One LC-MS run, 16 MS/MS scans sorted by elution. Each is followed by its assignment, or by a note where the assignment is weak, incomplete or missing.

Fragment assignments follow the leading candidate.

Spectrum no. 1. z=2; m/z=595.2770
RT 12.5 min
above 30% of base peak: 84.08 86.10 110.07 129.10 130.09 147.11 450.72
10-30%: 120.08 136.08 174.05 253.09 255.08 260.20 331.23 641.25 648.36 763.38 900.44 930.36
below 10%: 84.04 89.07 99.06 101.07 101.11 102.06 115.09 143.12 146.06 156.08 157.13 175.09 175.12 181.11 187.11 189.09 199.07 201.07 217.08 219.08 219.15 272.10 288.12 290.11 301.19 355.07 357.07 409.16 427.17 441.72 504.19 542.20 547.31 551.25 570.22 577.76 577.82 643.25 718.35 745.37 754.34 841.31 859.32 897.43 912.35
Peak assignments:
ion	m/z
y1-H2O	129.10
y1	147.11
immonium L/I	86.10
immonium H	110.07
immonium K-NH3	84.08
y1-NH3	130.09
y8^2	450.72
y7	763.38
int HD	253.09
y2	260.20
y8	900.44
y6	648.36
b8	930.36
y3	331.23
immonium E	102.06
immonium E-H2O	84.04
b7	859.32
b3-H2O	409.16
int SEA	288.12
b3	427.17
int DT	217.08
y5	547.31
b4	542.20
b2	290.11
b2-H2O	272.10
b7-H2O	841.31
b5	643.25
y7-H2O	745.37
y9-NH3^2	551.25
immonium K	101.11
b8-H2O	912.35
y8-H2O^2	441.72
int TS	189.09
int DT-H2O	199.07
Top candidate: AW[Dioxidation]HDTSEAIK (0.90)

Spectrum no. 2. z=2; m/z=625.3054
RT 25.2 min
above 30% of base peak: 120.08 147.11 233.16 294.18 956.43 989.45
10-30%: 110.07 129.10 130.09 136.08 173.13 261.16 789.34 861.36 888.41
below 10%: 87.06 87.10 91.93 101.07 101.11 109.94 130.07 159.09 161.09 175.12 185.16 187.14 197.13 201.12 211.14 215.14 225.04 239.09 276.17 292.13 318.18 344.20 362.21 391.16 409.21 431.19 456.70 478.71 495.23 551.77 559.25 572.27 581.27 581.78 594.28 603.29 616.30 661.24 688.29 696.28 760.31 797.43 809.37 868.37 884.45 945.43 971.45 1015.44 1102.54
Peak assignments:
ion	m/z
immonium F	120.08
a2	233.16
y8	989.45
y2	294.18
b8	956.43
y1	147.11
y1-H2O	129.10
b2	261.16
y1-NH3	130.09
int TV-CO	173.13
y6	789.34
y7	888.41
b3-H2O	344.20
y8^2	495.23
b3	362.21
y8-H2O	971.45
y2-H2O	276.17
y9	1102.54
int TV	201.12
int IT	215.14
immonium K	101.11
int IT-H2O	197.13
y4	559.25
y9^2	551.77
p-H2O^2	616.30
immonium Q	101.07
y5	688.29
int IT-CO	187.14
y3	431.19
Top candidate: FITVTEQDFK plus a sodium ion in place of a proton (+21.982 Da), site not determined (0.90)

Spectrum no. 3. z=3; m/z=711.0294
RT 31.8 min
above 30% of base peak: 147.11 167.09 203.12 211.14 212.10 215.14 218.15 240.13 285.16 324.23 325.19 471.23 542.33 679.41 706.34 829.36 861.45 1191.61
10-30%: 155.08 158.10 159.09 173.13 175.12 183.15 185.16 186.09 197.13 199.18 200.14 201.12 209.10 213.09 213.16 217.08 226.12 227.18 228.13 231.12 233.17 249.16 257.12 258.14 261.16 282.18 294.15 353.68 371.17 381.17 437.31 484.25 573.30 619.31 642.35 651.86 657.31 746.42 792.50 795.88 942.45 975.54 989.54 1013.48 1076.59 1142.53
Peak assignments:
ion	m/z
y1	147.11
y5	542.33
y8	861.45
y2	218.15
b3	471.23
b6	829.36
int PNI	325.19
a2	249.16
y7	746.42
b7	942.45
b8	1013.48
y2-NH3	201.12
immonium W	159.09
b9	1142.53
y9	989.54
b4	657.31
y2-H2O	200.14
y12^2	651.86
Top candidate: YLH[Carbamidomethyl]WGDLAEKDGFPNIAK (0.70)

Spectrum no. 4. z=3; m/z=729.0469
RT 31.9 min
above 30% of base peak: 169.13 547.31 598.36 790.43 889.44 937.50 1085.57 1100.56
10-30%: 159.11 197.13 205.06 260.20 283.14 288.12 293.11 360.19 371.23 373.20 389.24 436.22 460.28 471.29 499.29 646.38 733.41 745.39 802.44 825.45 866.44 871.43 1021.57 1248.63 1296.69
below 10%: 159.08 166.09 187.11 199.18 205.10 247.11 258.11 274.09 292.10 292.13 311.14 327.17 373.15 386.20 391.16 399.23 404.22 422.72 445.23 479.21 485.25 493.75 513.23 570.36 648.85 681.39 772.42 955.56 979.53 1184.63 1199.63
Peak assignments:
ion	m/z
y8	790.43
y9	937.50
int PV-CO	169.13
b9	889.44
y10	1100.56
b6	598.36
b11	1085.57
y5	547.31
b5	499.29
int YF-CO	283.14
int PV	197.13
y2	260.20
b9-H2O	871.43
y7	733.41
b9-H2O^2	436.22
y12	1296.69
b7^2	373.20
int PVY	360.19
y6	646.38
b12	1248.63
b9-CH4SO	825.45
int SAQ[Deamidated]	288.12
y3-H2O	371.23
y3	389.24
int M[Oxidation]G	205.06
y4	460.28
b11-CH4SO	1021.57
a5	471.29
b7	745.39
int SV-CO	159.11
b9^2	445.23
int SV	187.11
int YF	311.14
int M[Oxidation]GS-H2O	274.09
b10^2	493.75
y8-H2O	772.42
int SA	159.08
int M[Oxidation]GS	292.10
int DAIV	399.23
y11	1199.63
int VM[Oxidation]GS	391.16
b12-CH4SO	1184.63
y12^2	648.85
int ADA	258.11
int VM[Oxidation]	247.11
b4	386.20
int FG	205.10
a6	570.36
b7-CH4SO	681.39
int FGS	292.13
Top candidate: KADAIVM[Oxidation]GSPVYFGSVSAQ[Deamidated]LK (0.99)

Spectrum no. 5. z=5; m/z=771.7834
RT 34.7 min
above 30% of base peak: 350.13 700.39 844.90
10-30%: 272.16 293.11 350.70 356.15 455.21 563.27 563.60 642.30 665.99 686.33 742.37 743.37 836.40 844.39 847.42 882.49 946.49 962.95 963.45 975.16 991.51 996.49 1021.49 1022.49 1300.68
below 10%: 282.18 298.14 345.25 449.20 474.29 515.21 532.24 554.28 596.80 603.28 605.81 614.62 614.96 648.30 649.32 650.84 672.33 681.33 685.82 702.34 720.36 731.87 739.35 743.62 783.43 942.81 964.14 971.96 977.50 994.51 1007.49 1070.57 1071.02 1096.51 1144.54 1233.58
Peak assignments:
ion	m/z
y6	700.39
b3	350.13
y7	847.42
int SLA	272.16
y8	946.49
int PEEV	455.21
int PEE	356.15
y14-NH3^2	743.37
y6^2	350.70
y8-CH4SO	882.49
y7-CH4SO	783.43
b7-H2O	702.34
y4	474.29
int PLN[Deamidated]YGG	603.28
b7	720.36
b4	449.20
b6	649.32
y3	345.25
int PEEVV	554.28
Top candidate: GYEVSLAFPPLN[Deamidated]YGGHPYHHLGMPGTIVM[Oxidation]PEEVVK at M+2 (0.70); GYEVSLAFPPLNYGGHPYHHLGMPGTIVM[Oxidation]PEEVVK at M+3 (0.20)
Deamidation and a 13C precursor both add about 1 Da.

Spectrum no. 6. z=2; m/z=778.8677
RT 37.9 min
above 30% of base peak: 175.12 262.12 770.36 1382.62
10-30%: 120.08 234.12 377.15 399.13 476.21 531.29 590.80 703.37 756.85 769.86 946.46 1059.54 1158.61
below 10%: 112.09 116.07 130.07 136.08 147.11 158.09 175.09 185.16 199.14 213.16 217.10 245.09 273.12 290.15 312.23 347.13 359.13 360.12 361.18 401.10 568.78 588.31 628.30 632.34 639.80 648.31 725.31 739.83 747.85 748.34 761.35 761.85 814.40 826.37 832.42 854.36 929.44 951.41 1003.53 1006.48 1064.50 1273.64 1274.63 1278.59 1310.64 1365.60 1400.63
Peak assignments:
ion	m/z
y1	175.12
p-NH3^2	770.36
b13	1382.62
b2	262.12
a2	234.12
b3	399.13
p-H2O^2	769.86
y7	703.37
immonium F	120.08
y10	1059.54
y11	1158.61
y9	946.46
y5	531.29
y3	361.18
y2	290.15
b2-NH3	245.09
y12^2	648.31
int VL	213.16
y6	632.34
y2-NH3	273.12
int VL-CO	185.16
y8	832.42
y12-NH3	1278.59
y1-NH3	158.09
immonium R-NH3	112.09
y8-H2O	814.40
y9-NH3	929.44
b7	854.36
b13-NH3	1365.60
a7	826.37
y12-NH3^2	639.80
Top candidate: NFDVLNEATGLADR, carrying a sodium ion in place of a proton (+21.982 Da) at an undetermined site (0.90)

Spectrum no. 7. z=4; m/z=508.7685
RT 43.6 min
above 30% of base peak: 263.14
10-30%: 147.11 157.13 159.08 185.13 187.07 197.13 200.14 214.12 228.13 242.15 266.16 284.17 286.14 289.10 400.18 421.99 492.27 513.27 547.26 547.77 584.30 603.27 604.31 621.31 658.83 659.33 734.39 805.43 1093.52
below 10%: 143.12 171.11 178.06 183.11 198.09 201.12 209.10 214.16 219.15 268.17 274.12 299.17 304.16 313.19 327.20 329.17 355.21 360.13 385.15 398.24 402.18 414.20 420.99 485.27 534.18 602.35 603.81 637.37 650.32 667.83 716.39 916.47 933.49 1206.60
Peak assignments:
ion	m/z
b2	187.07
a2	159.08
b4	400.18
y7	805.43
y11-NH3^2	659.33
b5	513.27
y4	492.27
b3	286.14
y5	621.31
b6	584.30
y1	147.11
y9	1093.52
y6	734.39
y2	284.17
y9^2+i	547.77
y9^2	547.26
y11-H2O^2	658.83
y10^2+i	604.31
y2-H2O	266.16
int C[Carbamidomethyl]QA	360.13
y10^2	603.81
int AVNI	398.24
int VNI	327.20
y3	355.21
a5	485.27
y8	933.49
int AIQ	313.19
int NIA	299.17
y8-NH3	916.47
y11^2	667.83
y10	1206.60
y6-H2O	716.39
int QIC[Carbamidomethyl]	402.18
Top candidate: DAVNIAIQIC[Carbamidomethyl]QAIEHAHK at M+1 (0.99)

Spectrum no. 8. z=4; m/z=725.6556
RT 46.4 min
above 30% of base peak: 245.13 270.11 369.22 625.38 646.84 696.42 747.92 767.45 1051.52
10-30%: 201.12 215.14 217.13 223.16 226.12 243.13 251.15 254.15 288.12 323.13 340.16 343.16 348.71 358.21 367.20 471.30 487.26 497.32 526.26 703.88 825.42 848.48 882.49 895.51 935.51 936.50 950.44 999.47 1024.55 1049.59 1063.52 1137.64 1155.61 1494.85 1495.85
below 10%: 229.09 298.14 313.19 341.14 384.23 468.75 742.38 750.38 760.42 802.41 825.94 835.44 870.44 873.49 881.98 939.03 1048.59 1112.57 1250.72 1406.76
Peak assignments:
ion	m/z
y14^2	747.92
y3	369.22
y7	696.42
y6	625.38
int PF	245.13
y8	767.45
b12^2	646.84
int IPF	358.21
y14+i	1495.85
y9	895.51
y11	1137.64
y14	1494.85
y10	1024.55
int PF-CO	217.13
int PGV	254.15
y24^3	848.48
int LE-CO	215.14
y4	497.32
b11	1155.61
int IH	251.15
int LE	243.13
b16^2+i	882.49
int IH-CO	223.16
y7^2	348.71
int IPFI	471.30
b3-NH3	340.16
b2	229.09
y8^2	384.23
b16^2	881.98
y12	1250.72
y6^2	313.19
Top candidate: NNKPGVLN[Deamidated]GFIHIPFILEQAAGAKPPR (0.80); N[Deamidated]NKPGVLNGFIHIPFILEQAAGAKPPR (0.10); NN[Deamidated]KPGVLNGFIHIPFILEQAAGAKPPR (0.05)
The peaks do not settle the modification site.

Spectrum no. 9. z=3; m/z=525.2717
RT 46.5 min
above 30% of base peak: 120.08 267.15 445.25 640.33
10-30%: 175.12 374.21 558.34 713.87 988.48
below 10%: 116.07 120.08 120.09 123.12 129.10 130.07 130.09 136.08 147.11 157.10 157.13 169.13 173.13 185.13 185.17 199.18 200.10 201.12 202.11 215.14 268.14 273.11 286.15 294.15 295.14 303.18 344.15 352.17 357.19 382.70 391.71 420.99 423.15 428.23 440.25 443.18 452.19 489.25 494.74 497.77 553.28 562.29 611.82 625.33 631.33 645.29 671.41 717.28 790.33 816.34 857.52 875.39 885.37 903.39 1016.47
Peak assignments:
ion	m/z
immonium F	120.08
y12^2	640.33
y4	445.25
a2	267.15
y5	558.34
y13^2	713.87
y1	175.12
y3	374.21
a9	988.48
b8	903.39
b9	1016.47
int GV-CO	129.10
int SL	201.12
b2	295.14
b8-H2O	885.37
y2	303.18
y2-NH3	286.15
int GVED[Cation:Na]	423.15
b6	717.28
y10^2	562.29
y11^2	611.82
y12-H2O^2	631.33
int IA-CO	157.13
y8	857.52
int SL-CO	173.13
y9^2	497.77
b3	352.17
int AQ	200.10
int GV	157.10
int IA	185.13
y4-NH3	428.23
a8	875.39
y3-NH3	357.19
y10-H2O^2	553.28
y6	671.41
y9-NH3^2	489.25
Top candidate: FFGVEDVSLIAAQR and a sodium ion in place of a proton (+21.982 Da), position not fixed by the fragments (0.90)

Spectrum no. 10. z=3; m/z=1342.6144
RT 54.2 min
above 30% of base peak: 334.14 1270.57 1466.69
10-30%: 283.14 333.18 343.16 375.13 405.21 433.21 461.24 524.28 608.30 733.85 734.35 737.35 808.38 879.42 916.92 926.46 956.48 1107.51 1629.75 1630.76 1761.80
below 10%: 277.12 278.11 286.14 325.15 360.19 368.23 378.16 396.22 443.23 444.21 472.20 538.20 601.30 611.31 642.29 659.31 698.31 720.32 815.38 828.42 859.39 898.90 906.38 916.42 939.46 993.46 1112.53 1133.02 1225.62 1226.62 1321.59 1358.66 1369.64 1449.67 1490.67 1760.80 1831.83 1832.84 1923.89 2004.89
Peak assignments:
ion	m/z
y13	1466.69
b3	334.14
y11	1270.57
y5	608.30
y14+i	1630.76
y7	808.38
y10	1107.51
y14	1629.75
y13^2+i	734.35
b4	433.21
y13^2	733.85
y6	737.35
y4	461.24
int PAN	283.14
int PANLQ	524.28
y8	879.42
y3	333.18
a4	405.21
int NEM	375.13
int EVN	343.16
b9	956.48
y15+i	1761.80
y9	993.46
y4-NH3	444.21
y14^2	815.38
y13-NH3	1449.67
int GEV	286.14
int FE	277.12
y15	1760.80
b8	828.42
int EVN-H2O	325.15
int PANL	396.22
b12-H2O+i	1226.62
y4-H2O	443.23
b7-NH3	698.31
y12	1369.64
b6	601.30
b13	1358.66
int YN	278.11
y6-NH3	720.32
int YPV	360.19
b12-H2O	1225.62
b9-NH3	939.46
int NEMY	538.20
int ETF	378.16
int EVNE	472.20
int PANLQS	611.31
Top candidate: FGEVPANLQSSIDGETFEVNEMYPVYNNAAEFQGEK at M+2 (0.55); FGEVPANLQSSIDGETFEVN[Deamidated]EMYPVYNNAAEFQGEK at M+1 (0.45)
Deamidation and a 13C precursor both add about 1 Da.

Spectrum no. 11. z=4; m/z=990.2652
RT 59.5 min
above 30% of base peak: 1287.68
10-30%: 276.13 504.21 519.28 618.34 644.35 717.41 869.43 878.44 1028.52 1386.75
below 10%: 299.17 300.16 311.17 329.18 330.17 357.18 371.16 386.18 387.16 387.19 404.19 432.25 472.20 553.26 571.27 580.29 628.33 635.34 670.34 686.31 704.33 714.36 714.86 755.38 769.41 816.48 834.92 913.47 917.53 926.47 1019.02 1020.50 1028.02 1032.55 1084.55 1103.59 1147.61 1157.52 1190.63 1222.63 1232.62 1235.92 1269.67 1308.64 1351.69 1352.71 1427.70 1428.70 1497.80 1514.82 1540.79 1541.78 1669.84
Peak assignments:
ion	m/z
y13	1287.68
y13^2	644.35
int QF	276.13
y5	519.28
y7	717.41
b16^2	878.44
b4	504.21
y14	1386.75
y6	618.34
b16-H2O^2	869.43
b19^2+i	1028.52
y12	1190.63
int PSAD	371.16
y9	917.53
b14+i	1541.78
b14	1540.79
b3	357.18
int QFQ	404.19
b13+i	1428.70
b19^2	1028.02
b15^2	834.92
int GIQ	299.17
b13	1427.70
y10	1032.55
b17-NH3^2	926.47
y4	432.25
int SIEG	387.19
b6-H2O	686.31
int IEG	300.16
b19-H2O^2	1019.02
b13^2+i	714.86
y8	816.48
y13-H2O^2	635.34
int PSADTV	571.27
y11	1103.59
y13-H2O	1269.67
int PSADT	472.20
b6	704.33
int SIE	330.17
y15	1514.82
y15-NH3	1497.80
b13^2	714.36
b20^2	1084.55
a3	329.18
Top candidate: DLQM[Oxidation]SLGFSHPVVIQSIEGIQFQVPSADTVVVSGIDK at M+1 (0.95)

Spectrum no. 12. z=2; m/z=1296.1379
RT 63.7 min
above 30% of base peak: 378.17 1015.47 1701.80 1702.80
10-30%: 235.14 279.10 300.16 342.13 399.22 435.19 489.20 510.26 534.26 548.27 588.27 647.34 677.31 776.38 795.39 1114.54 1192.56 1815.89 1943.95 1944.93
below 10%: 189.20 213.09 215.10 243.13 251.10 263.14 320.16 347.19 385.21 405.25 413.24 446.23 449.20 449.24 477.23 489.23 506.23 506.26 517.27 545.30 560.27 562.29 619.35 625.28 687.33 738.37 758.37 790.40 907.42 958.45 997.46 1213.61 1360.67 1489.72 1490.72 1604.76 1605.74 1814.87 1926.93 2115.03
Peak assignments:
ion	m/z
y15+i	1702.80
y15	1701.80
y9	1015.47
b3	378.17
y10	1114.54
y7	795.39
int DYVG	435.19
int PDEFV	588.27
y4	510.26
b7	776.38
int DY	279.10
int GIE	300.16
b5	534.26
int PDEF	489.20
int YV-CO	235.14
int PDE	342.13
b6	647.34
int VGIE	399.22
y12	1360.67
int DY-CO	251.10
y3	347.19
y13+i	1490.72
y8	958.45
y16	1814.87
b2	215.10
int PD	213.09
a5	506.26
int PDEFVV	687.33
y13	1489.72
y11	1213.61
y5	625.28
int YGLD	449.20
int YV	263.14
a4	449.24
y6	738.37
int IE	243.13
a6	619.35
b4	477.23
int YVG	320.16
y9-H2O	997.46
b7-H2O	758.37
y14	1604.76
int GIEI	413.24
Top candidate: VDYVGIEIPDEFVVGYGLDYAEK at M+1 (0.99)

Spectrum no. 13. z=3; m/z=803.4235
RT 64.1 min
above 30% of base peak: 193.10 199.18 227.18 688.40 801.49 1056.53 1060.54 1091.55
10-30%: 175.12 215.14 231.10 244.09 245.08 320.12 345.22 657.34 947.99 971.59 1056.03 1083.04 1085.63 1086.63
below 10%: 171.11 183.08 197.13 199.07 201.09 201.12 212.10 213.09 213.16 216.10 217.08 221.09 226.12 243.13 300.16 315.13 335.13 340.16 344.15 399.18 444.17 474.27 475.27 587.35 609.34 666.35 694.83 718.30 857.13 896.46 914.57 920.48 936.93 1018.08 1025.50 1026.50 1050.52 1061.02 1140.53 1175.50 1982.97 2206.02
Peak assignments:
ion	m/z
a2	199.18
y20^2	1091.55
b2	227.18
y19^2+i	1056.53
y6	688.40
y7	801.49
int DE	245.08
y19^2	1056.03
y9	971.59
y17^2	947.99
y3	345.22
y10+i	1086.63
y1	175.12
int TI	215.14
y20-NH3^2	1083.04
y10	1085.63
int SE-H2O	199.07
int TI-H2O	197.13
y5	587.35
int SE	217.08
int GL	171.11
y8	914.57
int EI	243.13
y4	474.27
int LEG	300.16
Top candidate: LIASESETIDEINGLLTLEGLR with a sodium ion in place of a proton (+21.982 Da) (unlocalised) (0.90)

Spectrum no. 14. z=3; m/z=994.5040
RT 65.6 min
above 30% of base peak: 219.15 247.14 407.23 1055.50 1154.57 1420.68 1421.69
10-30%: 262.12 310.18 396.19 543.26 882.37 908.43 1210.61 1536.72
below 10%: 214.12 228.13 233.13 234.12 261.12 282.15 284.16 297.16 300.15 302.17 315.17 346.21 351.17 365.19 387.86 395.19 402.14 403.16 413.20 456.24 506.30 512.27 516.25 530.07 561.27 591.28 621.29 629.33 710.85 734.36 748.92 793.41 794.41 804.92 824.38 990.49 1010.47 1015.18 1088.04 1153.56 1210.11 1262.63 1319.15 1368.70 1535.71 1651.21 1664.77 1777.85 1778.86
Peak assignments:
ion	m/z
y12+i	1421.69
y12	1420.68
b5-H2O	543.26
b4-H2O	396.19
y21^2+i	1210.61
y13+i	1536.72
y7	882.37
b5	561.27
y21^2	1210.11
y8	1010.47
int VLQD	456.24
y12^2	710.85
y2-NH3	261.12
y20^2	1153.56
y5^2	297.16
y13	1535.71
y3	365.19
int TTV-H2O	284.16
int TTV	302.17
int EC[Carbamidomethyl]I	403.16
b3-H2O	282.15
b3	300.15
Top candidate: EGINFIDITTVLQDPEALKEC[Carbamidomethyl]IDSMK at M+2 (0.90)

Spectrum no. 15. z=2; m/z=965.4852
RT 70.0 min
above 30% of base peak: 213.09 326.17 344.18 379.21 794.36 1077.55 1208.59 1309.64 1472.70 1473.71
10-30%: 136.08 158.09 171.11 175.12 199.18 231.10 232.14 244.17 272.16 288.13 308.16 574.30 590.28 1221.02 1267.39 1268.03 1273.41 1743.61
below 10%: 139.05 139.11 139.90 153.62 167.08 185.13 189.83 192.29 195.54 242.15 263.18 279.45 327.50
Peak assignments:
ion	m/z
b3-H2O	326.17
y3	379.21
y12+i	1473.71
b2-H2O	213.09
b3	344.18
y12	1472.70
y11	1309.64
y9	1077.55
y6	794.36
y10	1208.59
immonium Y	136.08
b2	231.10
y1	175.12
int LG	171.11
y1-NH3	158.09
Top candidate: ETLIYTMLGLWNDGFR at M+1 (0.99)

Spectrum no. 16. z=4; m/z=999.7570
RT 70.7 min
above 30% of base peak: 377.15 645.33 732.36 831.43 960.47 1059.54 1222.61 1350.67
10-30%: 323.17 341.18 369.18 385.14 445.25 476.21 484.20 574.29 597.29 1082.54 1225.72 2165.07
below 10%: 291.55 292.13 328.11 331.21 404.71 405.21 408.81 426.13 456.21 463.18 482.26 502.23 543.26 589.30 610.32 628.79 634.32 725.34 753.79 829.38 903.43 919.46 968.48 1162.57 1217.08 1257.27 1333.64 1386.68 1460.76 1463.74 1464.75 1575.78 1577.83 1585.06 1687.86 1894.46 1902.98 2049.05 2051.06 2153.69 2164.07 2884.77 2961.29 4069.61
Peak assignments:
ion	m/z
y9	960.47
y7	732.36
y10	1059.54
b3	377.15
y8	831.43
y11	1222.61
y6	645.33
y12	1350.67
y5	574.29
y4	445.25
b4	476.21
int PDGV	369.18
b20^2	1082.54
y6^2	323.17
int DPDG	385.14
b20+i	2165.07
b19	2049.05
y12-NH3	1333.64
b18^2	968.48
y13+i	1464.75
b23^2	1217.08
int IQY	405.21
int QY	292.13
y3	331.21
y13	1463.74
b20	2164.07
int PDGVI	482.26
b16-H2O^2	829.38
b5	589.30
int PDGVIQ	610.32
int DPD	328.11
Top candidate: NFDVLN[Deamidated]EATGLADRGTFIIDPDGVIQYVEVSAENVGR at M+1 (0.70); NFDVLNEATGLADRGTFIIDPDGVIQYVEVSAENVGR at M+2 (0.20)
Deamidation and a 13C precursor both add about 1 Da.

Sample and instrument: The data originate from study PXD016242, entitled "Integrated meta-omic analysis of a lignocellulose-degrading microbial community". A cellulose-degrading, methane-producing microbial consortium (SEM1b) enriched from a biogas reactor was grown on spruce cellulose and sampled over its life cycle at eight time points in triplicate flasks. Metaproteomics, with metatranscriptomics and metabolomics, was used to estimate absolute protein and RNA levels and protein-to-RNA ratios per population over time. Recorded for this sample: organism: SEM1b microbial consortium (Ruminiclostridium thermocellum, Coprothermobacter proteolyticus, Methanothermobacter thermautotrophicus and others); material: cells from culture; medium: spruce cellulose medium; time: 13 h. The sample was digested using trypsin. Which instrument and fragmentation? Q Exactive and HCD.